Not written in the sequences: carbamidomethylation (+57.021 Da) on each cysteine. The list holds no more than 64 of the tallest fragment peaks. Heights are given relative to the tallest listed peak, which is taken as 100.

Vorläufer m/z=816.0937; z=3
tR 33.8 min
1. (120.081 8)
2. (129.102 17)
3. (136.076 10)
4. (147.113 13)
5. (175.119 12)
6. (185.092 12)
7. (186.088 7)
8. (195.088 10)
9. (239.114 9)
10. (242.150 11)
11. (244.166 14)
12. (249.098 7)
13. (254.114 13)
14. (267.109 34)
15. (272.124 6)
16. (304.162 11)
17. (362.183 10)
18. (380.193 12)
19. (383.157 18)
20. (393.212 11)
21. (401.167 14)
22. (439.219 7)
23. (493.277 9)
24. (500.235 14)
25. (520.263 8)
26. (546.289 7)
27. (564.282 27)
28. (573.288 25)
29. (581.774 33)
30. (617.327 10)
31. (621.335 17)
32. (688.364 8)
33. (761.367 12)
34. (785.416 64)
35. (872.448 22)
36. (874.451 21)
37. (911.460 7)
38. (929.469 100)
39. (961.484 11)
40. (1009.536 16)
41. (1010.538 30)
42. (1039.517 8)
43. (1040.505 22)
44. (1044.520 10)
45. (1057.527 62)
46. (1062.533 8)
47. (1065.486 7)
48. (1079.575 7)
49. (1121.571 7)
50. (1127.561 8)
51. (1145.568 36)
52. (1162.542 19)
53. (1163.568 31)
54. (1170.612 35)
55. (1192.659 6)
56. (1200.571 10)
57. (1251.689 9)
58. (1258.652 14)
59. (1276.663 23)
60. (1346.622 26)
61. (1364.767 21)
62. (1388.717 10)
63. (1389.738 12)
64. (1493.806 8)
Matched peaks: 175.119 = y1, 304.162 = y2, 546.289 = y4, 617.327 = y5, 688.364 = y6, 785.416 = y7, 393.212 = y7++, 872.448 = y8, 929.469 = y9, 1057.527 = y10, 1170.612 = y11, 761.367 = b7, 874.451 = b8, 961.484 = b9, 1062.533 = b10, 1276.663 = b12, 1389.738 = b13, 911.460 = y9-H2O, 1039.517 = y10-H2O, 1040.505 = y10-NH3, 520.263 = y10-H2O++, 1044.520 = b10-H2O, 1145.568 = b11-H2O, 573.288 = b11-H2O++, 1258.652 = b12-H2O, 185.092 = internal SP, 186.088 = internal QG, 242.150 = internal IQ
Best candidate: KSDITSELSTTIIQGSPAALEER (confidence 0.99)
Monoisotopic mass: 2445.2599 Da
Explained intensity: 53%
Bond coverage: 14 of 22
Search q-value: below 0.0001
Source protein: Centrosomal protein of 192 kDa (CEP192, Q8TEP8)
Residues: 1063-1085
Organism: Homo sapiens
Order not fixed by the main ion series: K1-E7, T11-I12, L20-E21
Probably mixed in: HELLQPFNVLYEK (2+, m/z 815.44): 147.113 = y1, 267.109 = b2, 380.193 = b3, 439.219 = y3, 493.277 = b4, 621.335 = b5, 1009.536 = y8

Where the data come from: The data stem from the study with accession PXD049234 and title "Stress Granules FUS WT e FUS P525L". This sample is of Homo sapiens origin. The study characterises the protein content of stress granules in a neural human cell model carrying wild-type FUS or the ALS-linked FUS P525L mutant. Stress granules induced by arsenite were immunoprecipitated through GFP-tagged G3BP1, with beads-only controls, in triplicate. The sample: material: stress granule immunoprecipitate; genotype: FUS P525L; treatment: anti-GFP pull-down (GFP-G3BP1); stress: sodium arsenite 0.5 mM. Proteins were subjected to digestion with trypsin. Setup: Orbitrap Exploris 480, HCD.